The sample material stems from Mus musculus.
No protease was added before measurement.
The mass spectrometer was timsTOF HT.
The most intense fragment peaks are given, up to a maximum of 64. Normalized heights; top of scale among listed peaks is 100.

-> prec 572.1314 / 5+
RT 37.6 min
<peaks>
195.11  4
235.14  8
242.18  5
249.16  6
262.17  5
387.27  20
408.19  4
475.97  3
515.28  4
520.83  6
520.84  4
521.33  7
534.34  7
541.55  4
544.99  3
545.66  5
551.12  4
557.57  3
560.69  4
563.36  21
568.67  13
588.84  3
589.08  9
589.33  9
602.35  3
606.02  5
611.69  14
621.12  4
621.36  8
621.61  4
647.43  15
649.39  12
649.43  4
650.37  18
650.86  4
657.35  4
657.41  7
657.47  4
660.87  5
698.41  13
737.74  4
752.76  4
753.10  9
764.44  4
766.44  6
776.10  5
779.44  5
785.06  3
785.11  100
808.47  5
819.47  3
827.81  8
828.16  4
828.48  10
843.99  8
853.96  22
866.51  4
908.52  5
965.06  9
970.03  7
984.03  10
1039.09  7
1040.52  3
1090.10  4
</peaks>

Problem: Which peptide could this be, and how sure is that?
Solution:
1. VYLKPYFLEAYRPIRKGDIFLVR [near certain, 99%]

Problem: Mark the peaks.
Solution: 235.14 [a2], 242.18 [int(LK)], 387.27 [y3], 515.28 [b12(3+)], 534.34 [y4], 544.99 [y13(3+)], 568.67 [y14(3+)], 611.69 [y15(3+)], 647.43 [y5], 649.39 [y16(3+)], 657.41 [y11(2+)], 698.41 [y17(3+)], 752.76 [y18(3+)], 753.10 [y18(3+) M+1], 764.44 [b6], 785.11 [y19(3+)], 808.47 [y13-17(2+)], 819.47 [y7], 827.81 [y20(3+)], 843.99 [y14-17(2+)], 908.52 [y15-17(2+)], 965.06 [y16-17(2+)], 1039.09 [b17-18(2+)]

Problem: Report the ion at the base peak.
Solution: m/z 785.11 is y19(3+): the last 19 residues (PYFLEAYRPIRKGDIFLVR), charge 3+.

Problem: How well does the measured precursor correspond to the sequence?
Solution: theoretical_mz=572.1316; error=-0.3 ppm.

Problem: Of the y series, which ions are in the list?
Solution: y3, y4, y5, y7, y11, y13, y14, y15, y16, y17, y18, y19 and y20.

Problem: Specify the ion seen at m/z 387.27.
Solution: m/z 387.27 is y3: the last 3 residues (LVR), charge 1+.